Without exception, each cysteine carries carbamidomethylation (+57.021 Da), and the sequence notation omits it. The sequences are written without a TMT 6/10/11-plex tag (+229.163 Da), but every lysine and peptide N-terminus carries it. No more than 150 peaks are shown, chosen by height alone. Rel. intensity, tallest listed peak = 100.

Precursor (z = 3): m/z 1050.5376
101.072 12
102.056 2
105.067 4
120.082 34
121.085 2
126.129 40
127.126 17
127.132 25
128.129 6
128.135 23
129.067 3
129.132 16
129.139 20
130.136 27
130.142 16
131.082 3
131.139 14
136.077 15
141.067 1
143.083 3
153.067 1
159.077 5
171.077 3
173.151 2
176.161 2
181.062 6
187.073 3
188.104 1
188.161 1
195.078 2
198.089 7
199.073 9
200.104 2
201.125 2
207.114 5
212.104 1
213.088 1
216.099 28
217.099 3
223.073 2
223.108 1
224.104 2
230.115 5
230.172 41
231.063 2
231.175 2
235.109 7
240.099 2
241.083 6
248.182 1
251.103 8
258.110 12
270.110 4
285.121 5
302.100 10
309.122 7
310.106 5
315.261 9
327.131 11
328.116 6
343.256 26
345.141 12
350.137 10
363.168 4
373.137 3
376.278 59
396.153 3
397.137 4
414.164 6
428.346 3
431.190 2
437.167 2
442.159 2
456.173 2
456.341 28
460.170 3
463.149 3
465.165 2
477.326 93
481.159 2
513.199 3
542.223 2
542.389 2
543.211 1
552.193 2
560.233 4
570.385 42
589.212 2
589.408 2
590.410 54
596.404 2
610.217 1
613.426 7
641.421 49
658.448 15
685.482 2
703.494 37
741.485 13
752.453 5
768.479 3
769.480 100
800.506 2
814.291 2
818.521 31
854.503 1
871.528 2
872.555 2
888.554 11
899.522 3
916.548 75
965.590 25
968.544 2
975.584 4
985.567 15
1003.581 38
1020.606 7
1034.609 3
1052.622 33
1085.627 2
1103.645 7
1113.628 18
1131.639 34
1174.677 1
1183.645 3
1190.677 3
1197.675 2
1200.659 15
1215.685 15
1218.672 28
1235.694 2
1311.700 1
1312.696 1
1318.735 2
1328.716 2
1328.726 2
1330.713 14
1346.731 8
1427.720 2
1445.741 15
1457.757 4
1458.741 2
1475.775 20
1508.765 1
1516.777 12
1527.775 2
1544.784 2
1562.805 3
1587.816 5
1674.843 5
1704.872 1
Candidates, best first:
* LINAQFSQSQESAADDYSFDLLTK: 99%
Mods: only the fixed ones; Formula: C134[13C]8H219N31[15N]2O47; Calculated monoisotopic mass: 3148.5970 Da; Explained intensity: 90%; Bonds covered: 23 of 23; Stretches of unproven order: none
Peak identities:
b5 769.48
y2 477.33
b6 916.55
y1 376.28
y3 590.41
b4 641.42
b3 570.39
tag ion 230.17
reporter ion 126.13
b7 1003.58
y4 703.49
F immonium 120.08
b8 1131.64
y7 1052.62
y5 818.52
int. SQ 216.10
b2 456.34
b9 1218.67
reporter ion 130.14
b1 343.26
reporter ion 127.13
y6 965.59
reporter ion 128.14
reporter ion 129.14
b11 1475.78
b8-H2O 1113.63
reporter ion 127.13
reporter ion 130.14
reporter ion 129.13
b7-H2O 985.57
y8 1215.69
Y immonium 136.08
y10 1445.74
b9-H2O 1200.66
y9 1330.71
reporter ion 131.14
a5 741.49
Q immonium 101.07
y11 1516.78
int. SQE 345.14
int. QE 258.11
a6 888.55
int. SQE-H2O 327.13
int. SFD 350.14
int. ADD 302.10
a1 315.26
b10 1346.73
int. YS 251.10
int. SQ-H2O 198.09
a4 613.43
a8 1103.65
int. FS 235.11
reporter ion 128.13
int. SA 159.08
int. FS-CO 207.11
b5-NH3 752.45
y12 1587.82
int. SAA 230.12
y13 1674.84
b11-H2O 1457.76
a7 975.58
int. QFS 363.17
b6-NH3 899.52
b12 1562.81
int. AADD 373.14
int. AD 187.07
a9 1190.68
int. SA-CO 131.08
int. AA 143.08
y7-H2O 1034.61
int. FS-H2O 217.10
int. DYSF 513.20
a2 428.35
int. SQSQ 431.19
tag ion M+1 231.18
a3 542.39
int. AQ 200.10
y5-H2O 800.51
int. DDYS 481.16
int. ADDY 465.17
int. QE-H2O 240.10
b10-H2O 1328.72
b12-H2O 1544.78
y4-H2O 685.48
y10-H2O 1427.72
F immonium M+1 121.09
y8-H2O 1197.68
E immonium 102.06
b11-NH3 1458.74
int. DD 231.06
a10 1318.74
int. YS-CO 223.11
b14 1704.87
int. SA-H2O 141.07
int. SAA-H2O 212.10
int. SQ-CO 188.10

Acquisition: Organism of origin: Cupriavidus necator H16. Recorded for this sample: strain: H16; material: cells. Digestion enzyme: trypsin. Acquisition instrument: Q Exactive. Fragment peaks have been charge-reduced to 1+ wherever their charge could be determined.